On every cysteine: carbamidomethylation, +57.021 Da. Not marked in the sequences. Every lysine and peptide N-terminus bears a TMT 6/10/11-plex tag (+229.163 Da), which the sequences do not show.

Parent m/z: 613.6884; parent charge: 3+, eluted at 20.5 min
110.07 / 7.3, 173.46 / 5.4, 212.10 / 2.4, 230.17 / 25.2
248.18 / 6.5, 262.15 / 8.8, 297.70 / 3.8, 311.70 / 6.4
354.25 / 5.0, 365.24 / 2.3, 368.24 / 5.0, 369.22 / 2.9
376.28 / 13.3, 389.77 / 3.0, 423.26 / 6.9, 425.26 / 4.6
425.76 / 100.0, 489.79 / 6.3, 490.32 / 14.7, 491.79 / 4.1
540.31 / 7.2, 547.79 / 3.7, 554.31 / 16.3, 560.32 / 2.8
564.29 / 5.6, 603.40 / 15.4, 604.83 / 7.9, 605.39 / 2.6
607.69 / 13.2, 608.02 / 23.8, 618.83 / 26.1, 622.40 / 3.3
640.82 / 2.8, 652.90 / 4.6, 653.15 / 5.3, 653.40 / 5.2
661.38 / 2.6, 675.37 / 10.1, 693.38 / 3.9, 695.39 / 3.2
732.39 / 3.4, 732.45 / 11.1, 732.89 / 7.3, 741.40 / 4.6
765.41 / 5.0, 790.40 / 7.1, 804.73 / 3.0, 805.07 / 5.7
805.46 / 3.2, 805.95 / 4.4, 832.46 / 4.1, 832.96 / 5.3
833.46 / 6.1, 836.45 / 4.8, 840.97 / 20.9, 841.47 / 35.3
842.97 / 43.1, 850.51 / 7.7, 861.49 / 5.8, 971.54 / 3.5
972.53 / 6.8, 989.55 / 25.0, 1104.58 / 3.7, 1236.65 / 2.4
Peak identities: y(1) +K 376.28; y(2) +N 490.32; y(3) +L 603.40; y(4) +E 732.45; y(5) +E 861.49; y(10)²⁺ 741.40; b(6)²⁺ 489.79; b(7)²⁺ +E 554.31; b(8) +E 1236.65; b(8)²⁺ 618.83; b(9)²⁺ +L 675.37; b(10)²⁺ +N 732.39; y(10)-NH3²⁺ 732.89; prec-H2O³⁺ 607.69; prec-NH3³⁺ 608.02; intact tag 230.17
Proposed peptides:
- QLESRIEELNK and a sodium ion in place of a proton (+21.982 Da), position not fixed by the fragments (fairly confident, 90%)

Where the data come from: The sample was sourced from Homo sapiens. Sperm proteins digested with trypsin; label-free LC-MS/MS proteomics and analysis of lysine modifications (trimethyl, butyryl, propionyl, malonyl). Experimental condition: material: sperm from semen; clinical group: normal. Digested with trypsin. Note that the data were acquired on Orbitrap Fusion with HCD fragmentation.